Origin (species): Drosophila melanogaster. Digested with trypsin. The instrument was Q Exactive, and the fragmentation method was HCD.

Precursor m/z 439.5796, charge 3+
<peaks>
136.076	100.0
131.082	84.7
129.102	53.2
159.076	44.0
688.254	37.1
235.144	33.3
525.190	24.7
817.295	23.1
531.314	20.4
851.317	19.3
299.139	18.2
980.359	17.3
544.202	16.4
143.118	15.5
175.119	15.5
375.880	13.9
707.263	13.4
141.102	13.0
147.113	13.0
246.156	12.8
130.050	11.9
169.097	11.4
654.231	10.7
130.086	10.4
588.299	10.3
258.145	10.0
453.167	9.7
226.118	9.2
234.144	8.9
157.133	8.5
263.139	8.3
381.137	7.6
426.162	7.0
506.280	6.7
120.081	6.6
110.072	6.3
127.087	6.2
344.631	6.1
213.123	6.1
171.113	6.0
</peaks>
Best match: PAMTSAVKPTVSK 80%
Neutral mass: 1315.717 Da
Fragment matches: y1 147.113; y2 234.144; y5 531.314; b2 169.097; y1-H2O 129.102; y1-NH3 130.086; a2 141.102